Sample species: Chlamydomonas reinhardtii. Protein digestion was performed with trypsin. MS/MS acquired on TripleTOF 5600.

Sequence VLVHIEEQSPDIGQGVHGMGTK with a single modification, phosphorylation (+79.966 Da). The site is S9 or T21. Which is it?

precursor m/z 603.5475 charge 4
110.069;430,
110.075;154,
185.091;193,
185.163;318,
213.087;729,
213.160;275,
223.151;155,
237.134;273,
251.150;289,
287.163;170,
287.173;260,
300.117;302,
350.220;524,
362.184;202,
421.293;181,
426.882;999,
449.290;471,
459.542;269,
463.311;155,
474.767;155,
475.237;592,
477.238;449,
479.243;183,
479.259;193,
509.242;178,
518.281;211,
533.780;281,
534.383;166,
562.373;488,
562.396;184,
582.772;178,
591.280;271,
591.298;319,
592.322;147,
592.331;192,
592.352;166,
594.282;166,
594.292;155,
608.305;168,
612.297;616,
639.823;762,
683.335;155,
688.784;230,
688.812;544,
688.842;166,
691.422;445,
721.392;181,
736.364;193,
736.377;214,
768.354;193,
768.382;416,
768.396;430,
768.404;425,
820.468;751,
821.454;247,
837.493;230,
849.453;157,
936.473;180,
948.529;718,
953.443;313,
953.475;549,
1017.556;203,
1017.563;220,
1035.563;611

y13³⁺ at 459.542, y13²⁺ at 688.812 and b9 at 1035.563: consistent with T21, not with S9. The modification sits at T21, so the peptide is VLVHIEEQSPDIGQGVHGMGT(+79.97)K.

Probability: 0.99
Interpreted peaks: 582.772 = y11²⁺ | 688.812 = y13²⁺ +PD | 459.542 = y13³⁺ | 213.160 = b2 +VL | 449.290 = b4 +VH | 562.373 = b5 +I | 691.422 = b6 +E | 820.468 = b7 +E | 948.529 = b8 +Q | 474.767 = b8²⁺ | 1035.563 = b9 +S | 518.281 = b9²⁺ | 287.173 = y3-H3PO4 | 475.237 = y5-H3PO4 | 612.297 = y6-H3PO4 | 768.382 = y8-H3PO4 | 953.475 = y10-H3PO4 | 477.238 = y10-H3PO4²⁺ | 533.780 = y11-H3PO4²⁺ | 591.298 = y12-H3PO4²⁺ | 639.823 = y13-H3PO4²⁺ | 683.335 = y14-H3PO4²⁺ | 1017.556 = b9-H2O | 185.163 = a2 | 534.383 = a5 | 213.087 = internal PD | 251.150 = internal HI | 350.220 = internal LVH | 463.311 = internal LVHI | 509.242 = internal HIEE | 110.069 = imm H